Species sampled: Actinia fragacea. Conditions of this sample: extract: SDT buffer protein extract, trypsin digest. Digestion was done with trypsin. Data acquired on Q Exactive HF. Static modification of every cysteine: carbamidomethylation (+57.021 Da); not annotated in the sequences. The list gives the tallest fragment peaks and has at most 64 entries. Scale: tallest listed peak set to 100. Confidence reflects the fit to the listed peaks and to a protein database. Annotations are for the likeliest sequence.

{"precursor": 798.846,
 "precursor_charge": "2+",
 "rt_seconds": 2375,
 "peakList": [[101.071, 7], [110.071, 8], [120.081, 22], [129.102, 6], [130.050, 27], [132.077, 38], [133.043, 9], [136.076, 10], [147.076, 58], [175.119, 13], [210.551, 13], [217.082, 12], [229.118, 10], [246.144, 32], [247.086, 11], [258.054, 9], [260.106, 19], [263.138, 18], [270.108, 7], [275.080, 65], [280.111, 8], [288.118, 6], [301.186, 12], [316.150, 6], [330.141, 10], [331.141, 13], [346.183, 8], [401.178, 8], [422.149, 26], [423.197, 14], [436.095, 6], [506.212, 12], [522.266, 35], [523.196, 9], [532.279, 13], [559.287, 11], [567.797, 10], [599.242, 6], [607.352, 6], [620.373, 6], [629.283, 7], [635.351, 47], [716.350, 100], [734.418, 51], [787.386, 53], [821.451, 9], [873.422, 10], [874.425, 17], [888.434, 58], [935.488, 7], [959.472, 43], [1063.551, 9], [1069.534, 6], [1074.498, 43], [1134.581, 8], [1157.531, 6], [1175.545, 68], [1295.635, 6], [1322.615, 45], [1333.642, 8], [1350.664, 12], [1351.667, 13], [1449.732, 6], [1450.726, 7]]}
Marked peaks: y6 716.350, y11 1175.545, b2 275.080, y8 888.434, y7 787.386, y12 1322.615, y10 1074.498, y9 959.472, b3 422.149, F immonium 120.081, int. ICG 331.141, y1 175.119, y4 506.212, int. TD 217.082, a2 247.086, b2-NH3 258.054, b4 523.196, C(cam) immonium 133.043, y3 346.183, int. TDA-H2O 270.108, y11-H2O 1157.531, int. TDA 288.118
Candidates, best first: {"NCFTDATAPICGNR": 0.99}
Molecular formula: C64H101N21O23S2; Calculated monoisotopic mass: 1595.6821 Da; Cleavages seen: 10 of 13; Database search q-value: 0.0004; Protein: ADAM10 endopeptidase (LOC116291980, A0A6P8HQW9); Location: 432-445; Precursor neutral mass: 1595.677 Da; Specificity: one end was not made by the enzyme; Order taken from the database: N1-C2, P9-I10, G12-N13